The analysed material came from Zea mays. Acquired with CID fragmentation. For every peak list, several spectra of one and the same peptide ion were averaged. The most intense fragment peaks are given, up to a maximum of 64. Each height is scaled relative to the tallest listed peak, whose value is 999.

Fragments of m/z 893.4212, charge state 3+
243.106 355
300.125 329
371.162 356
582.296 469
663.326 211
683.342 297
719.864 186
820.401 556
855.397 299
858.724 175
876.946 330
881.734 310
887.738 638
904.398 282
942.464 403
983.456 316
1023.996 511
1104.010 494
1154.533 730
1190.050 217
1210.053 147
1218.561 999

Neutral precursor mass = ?
Take the m/z, subtract 1.00728, multiply what remains by 3, and you get 2677.242 Da.

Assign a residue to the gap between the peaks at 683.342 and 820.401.
The residue matching the gap of 137.059 is histidine (H), residue mass 137.059.

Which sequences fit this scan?
NQGATC(cam)YMNSLLQTLYHTPYFR (near certain, 99%)

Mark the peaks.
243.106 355 b2+
300.125 329 b3+
371.162 356 b4+
582.296 469 y4+
663.326 211 y10++
683.342 297 y5+
719.864 186 y11++
820.401 556 y6+
855.397 299 y21+++
858.724 175 ?
876.946 330 y14++
881.734 310 ?
887.738 638 p-NH3+++
904.398 282 ?
942.464 403 y15++
983.456 316 y7+
1023.996 511 y16++
1104.010 494 y17++
1154.533 730 y18++
1190.050 217 y19++
1210.053 147 y20-NH3++
1218.561 999 y20++